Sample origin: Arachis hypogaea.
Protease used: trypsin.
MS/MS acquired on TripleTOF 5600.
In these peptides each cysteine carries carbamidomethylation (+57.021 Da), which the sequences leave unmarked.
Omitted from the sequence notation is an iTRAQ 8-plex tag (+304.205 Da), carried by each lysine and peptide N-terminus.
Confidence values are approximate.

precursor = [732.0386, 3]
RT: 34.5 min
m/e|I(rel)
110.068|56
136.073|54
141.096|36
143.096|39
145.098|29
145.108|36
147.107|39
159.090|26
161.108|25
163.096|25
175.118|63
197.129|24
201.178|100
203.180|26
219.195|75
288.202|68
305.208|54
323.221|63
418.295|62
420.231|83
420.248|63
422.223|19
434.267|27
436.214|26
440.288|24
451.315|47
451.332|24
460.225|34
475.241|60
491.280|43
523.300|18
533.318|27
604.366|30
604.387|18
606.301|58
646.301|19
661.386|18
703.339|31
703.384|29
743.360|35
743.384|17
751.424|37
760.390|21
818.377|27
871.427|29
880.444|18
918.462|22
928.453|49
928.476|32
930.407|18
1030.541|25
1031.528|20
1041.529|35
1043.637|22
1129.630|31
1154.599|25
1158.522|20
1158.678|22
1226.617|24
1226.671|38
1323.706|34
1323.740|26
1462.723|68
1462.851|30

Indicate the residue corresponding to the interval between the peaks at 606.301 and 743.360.
The gap is 137.059, which matches histidine (H), residue mass 137.059.

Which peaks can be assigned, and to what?
175.118 = y1 +R; 475.241 = y3 +WN; 703.339 = y5 +LD; 818.377 = y6 +D; 1030.541 = y8 +LV; 1226.671 = y10 +PV; 1323.706 = y11 +P; 491.280 = b2 +N(deam)A; 606.301 = b3 +N(deam); 743.360 = b4 +H; 871.427 = b5 +Q; 436.214 = b5 2+; 159.090 = Imm-W

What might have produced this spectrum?
N(deam)AN(deam)HQPPVLVDLDWNR - almost certain, 99%

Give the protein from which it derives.
Tyrosinase copper-binding domain-containing protein (Ahy_B03g063277, A0A444ZWV1), residues 255 to 270; it is shared, with other genes numbering 1.

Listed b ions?
b2, b3, b4 and b5.

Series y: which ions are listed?
y1, y3, y5, y6, y8, y10 and y11.

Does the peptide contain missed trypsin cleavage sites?
No missed cleavages.